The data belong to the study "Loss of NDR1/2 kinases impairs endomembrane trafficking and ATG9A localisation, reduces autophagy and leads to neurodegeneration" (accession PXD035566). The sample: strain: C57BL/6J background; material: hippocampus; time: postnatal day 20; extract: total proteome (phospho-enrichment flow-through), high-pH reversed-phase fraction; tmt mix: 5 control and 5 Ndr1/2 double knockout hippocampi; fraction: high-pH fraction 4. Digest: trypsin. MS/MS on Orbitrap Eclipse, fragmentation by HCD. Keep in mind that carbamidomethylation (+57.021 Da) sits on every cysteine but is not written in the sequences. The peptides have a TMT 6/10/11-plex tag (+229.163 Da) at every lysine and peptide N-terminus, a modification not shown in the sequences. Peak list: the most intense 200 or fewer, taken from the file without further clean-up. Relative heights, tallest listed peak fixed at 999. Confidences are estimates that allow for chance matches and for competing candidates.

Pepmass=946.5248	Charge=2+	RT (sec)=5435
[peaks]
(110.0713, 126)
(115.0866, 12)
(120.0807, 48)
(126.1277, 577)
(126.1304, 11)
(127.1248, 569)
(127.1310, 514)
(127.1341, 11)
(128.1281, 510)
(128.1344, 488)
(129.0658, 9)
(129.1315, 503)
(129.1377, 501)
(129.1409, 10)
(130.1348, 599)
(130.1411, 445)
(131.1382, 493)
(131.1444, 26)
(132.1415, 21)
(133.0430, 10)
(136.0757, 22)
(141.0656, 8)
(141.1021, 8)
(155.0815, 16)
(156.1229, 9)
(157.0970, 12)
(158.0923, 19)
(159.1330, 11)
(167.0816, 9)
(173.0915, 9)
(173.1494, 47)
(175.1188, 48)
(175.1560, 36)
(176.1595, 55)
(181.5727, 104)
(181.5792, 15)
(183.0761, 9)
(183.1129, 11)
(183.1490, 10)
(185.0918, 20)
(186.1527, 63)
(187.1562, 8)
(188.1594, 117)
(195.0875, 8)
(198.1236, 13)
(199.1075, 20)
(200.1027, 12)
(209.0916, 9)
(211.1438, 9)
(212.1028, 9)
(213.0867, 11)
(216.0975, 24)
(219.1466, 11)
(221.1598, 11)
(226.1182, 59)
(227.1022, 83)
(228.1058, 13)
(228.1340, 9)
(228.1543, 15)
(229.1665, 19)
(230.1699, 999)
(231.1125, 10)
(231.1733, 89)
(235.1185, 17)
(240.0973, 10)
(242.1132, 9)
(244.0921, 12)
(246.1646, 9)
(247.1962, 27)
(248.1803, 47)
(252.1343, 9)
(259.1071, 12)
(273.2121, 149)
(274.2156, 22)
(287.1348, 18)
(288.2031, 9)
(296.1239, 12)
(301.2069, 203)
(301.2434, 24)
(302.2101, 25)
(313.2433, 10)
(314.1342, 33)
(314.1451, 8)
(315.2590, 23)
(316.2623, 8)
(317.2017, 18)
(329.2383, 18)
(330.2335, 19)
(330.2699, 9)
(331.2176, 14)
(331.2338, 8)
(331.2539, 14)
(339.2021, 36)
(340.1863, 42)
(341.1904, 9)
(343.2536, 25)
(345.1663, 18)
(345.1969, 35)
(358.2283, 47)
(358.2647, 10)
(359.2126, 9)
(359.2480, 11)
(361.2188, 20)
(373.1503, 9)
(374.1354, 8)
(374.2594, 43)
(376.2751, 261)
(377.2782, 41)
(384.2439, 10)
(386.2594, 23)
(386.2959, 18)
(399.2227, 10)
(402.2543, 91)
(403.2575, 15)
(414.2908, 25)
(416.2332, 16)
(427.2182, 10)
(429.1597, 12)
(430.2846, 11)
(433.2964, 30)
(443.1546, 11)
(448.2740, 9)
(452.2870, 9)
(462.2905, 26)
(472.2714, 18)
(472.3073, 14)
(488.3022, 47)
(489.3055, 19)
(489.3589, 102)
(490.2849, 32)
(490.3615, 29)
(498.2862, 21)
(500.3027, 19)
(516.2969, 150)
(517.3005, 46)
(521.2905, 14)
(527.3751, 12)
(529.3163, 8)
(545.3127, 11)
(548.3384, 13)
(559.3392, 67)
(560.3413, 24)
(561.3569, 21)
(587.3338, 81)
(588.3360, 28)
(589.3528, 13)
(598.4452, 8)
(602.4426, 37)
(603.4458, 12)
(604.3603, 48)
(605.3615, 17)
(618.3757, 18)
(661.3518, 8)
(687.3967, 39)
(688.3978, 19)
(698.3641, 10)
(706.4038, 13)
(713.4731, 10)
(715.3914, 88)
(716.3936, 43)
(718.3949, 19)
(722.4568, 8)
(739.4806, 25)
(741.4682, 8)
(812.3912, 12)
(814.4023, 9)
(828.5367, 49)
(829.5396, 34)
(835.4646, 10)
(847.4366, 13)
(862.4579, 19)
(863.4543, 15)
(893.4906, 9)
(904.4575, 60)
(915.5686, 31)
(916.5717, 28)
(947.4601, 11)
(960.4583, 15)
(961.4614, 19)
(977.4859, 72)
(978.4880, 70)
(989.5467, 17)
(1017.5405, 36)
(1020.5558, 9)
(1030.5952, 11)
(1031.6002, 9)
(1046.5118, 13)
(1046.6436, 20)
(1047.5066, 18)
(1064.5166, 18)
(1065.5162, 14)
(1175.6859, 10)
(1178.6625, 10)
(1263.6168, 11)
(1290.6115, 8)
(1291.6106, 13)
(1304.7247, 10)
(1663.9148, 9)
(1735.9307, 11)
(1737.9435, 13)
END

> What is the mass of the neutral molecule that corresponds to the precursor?
The m/z less the proton mass (1.00728), all multiplied by 2, is 1891.035 Da.

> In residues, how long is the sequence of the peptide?
The peptide has 13 residues.

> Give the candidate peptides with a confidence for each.
ATNAQFDSPEILK
Estimated confidence: very high, 99%
Alternative assignments: none

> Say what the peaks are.
230.17 -> intact tag, 130.13 -> reporter ion, 126.13 -> reporter ion, 127.12 -> reporter ion, 127.13 -> reporter ion, 128.13 -> reporter ion, 129.13 -> reporter ion, 129.14 -> reporter ion, 131.14 -> reporter ion, 128.13 -> reporter ion, 130.14 -> reporter ion, 376.28 -> y_1, 301.21 -> b_1, 516.30 -> b_3, 273.21 -> a_1, 489.36 -> y_2, 402.25 -> b_2, 231.17 -> intact tag 13C, 715.39 -> b_5, 587.33 -> b_4, 977.49 -> b_7, 978.49 -> b_7 13C, 559.34 -> a_4, 828.54 -> y_5, 120.08 -> Imm-F, 488.30 -> a_3, 517.30 -> b_3 13C, 716.39 -> b_5 13C, 374.26 -> a_2, 340.19 -> PEI internal, 377.28 -> y_1 13C, 687.40 -> a_5, 602.44 -> y_3, 829.54 -> y_5 13C, 314.13 -> SPE internal, 915.57 -> y_6, 490.36 -> y_2 13C, 916.57 -> y_6 13C, 588.34 -> b_4 13C, 131.14 -> reporter ion, 302.21 -> b_1 13C, 560.34 -> a_4 13C, 274.22 -> a_1 13C, 498.29 -> b_3-H2O, 132.14 -> reporter ion 13C, 688.40 -> a_5 13C, 489.31 -> a_3 13C, 862.46 -> b_6, 287.13 -> TNA internal, 1064.52 -> b_8, 863.45 -> b_6 13C, 403.26 -> b_2 13C, 960.46 -> b_7-NH3, 1065.52 -> b_8 13C, 1291.61 -> b_10 13C, 1046.51 -> b_8-H2O, 603.45 -> y_3 13C, 429.16 -> DSPE internal, 296.12 -> SPE-H2O internal, 126.13 -> reporter ion, 1030.60 -> y_7, 359.25 -> y_1-NH3, 127.13 -> reporter ion, 129.14 -> reporter ion, 358.26 -> y_1-H2O, 698.36 -> b_5-NH3, 713.47 -> y_4-H2O, 384.24 -> b_2-H2O, 427.22 -> SPEI internal, 341.19 -> PEI internal 13C, 1031.60 -> y_7 13C, 314.15 -> NAQ internal, 1290.61 -> b_10

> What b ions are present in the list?
b1, b2, b3, b4, b5, b6, b7, b8 and b10.

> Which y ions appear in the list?
y1, y2, y3, y5, y6 and y7.

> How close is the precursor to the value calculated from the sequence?
A theoretical m/z of 946.5301 puts the error at -5.6 ppm.

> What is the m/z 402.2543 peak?
The peak at m/z 402.2543 is assigned to b_2, which represents the first 2 residues (AT), charge 1+.